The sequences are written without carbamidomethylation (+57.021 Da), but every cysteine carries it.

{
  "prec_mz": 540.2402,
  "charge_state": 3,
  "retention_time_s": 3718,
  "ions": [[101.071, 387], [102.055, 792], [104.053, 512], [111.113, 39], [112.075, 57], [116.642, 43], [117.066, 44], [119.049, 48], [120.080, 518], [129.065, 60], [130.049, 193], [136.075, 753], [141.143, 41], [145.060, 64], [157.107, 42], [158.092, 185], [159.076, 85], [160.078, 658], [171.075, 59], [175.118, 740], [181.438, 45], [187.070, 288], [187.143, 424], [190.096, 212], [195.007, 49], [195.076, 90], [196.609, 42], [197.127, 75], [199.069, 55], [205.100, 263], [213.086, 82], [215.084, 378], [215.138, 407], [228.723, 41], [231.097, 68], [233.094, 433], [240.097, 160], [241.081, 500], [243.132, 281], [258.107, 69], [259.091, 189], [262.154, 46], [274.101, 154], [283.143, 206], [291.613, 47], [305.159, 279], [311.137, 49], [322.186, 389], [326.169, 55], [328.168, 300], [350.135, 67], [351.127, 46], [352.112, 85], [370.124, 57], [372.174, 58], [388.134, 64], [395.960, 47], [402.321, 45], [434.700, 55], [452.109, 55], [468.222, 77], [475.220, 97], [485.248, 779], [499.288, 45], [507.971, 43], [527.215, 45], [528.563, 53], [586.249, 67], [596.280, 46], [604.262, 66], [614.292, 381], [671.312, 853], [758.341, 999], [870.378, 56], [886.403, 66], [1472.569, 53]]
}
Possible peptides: {"MTIEEEQSGEYFR": 0.99}
Calculated mass: 1617.6981 Da | Error: +0.4 ppm | Share of listed intensity explained: 83% | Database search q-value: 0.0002 | Stretches of unproven order: M1-T2, I3-E4
Annotation: imm(Q) 101.07; imm(E) 102.06; imm(M) 104.05; internal SG-CO 117.07; imm(F) 120.08; imm(Y) 136.08; internal SG 145.06; y1-H2O 157.11; y1-NH3 158.09; internal GE-CO 159.08; y1 175.12; internal GE 187.07; internal TI-CO 187.14; internal TI-H2O 197.13; a2 205.10; b2-H2O 215.08; internal TI 215.14; internal EE-CO 231.10; b2 233.09; internal EQ-H2O 240.10; internal EE-H2O 241.08; internal IE 243.13; internal EQ 258.11; internal EE 259.09; internal SGE 274.10; internal YF-CO 283.14; y2-NH3 305.16; internal YF 311.14; y2 322.19; b3-H2O 328.17; internal GEY 350.14; internal EEE-H2O 370.12; internal IEE 372.17; internal EEE 388.13; y7-H2O²⁺ 434.70; y3-NH3 468.22; b4 475.22; y3 485.25; b5-H2O 586.25; y4-H2O 596.28; b5 604.26; y4 614.29; y5 671.31; y6 758.34; y7 886.40

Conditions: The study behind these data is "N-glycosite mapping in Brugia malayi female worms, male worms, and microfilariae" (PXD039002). The sample originates from Brugia malayi. The sample: material: whole worms; time: adult female; treatment: PNGase F deglycosylation in 18O water; extract: total tryptic peptides (no enrichment). Proteins were cut into peptides with trypsin. Spectra from Q Exactive, fragmentation method HCD.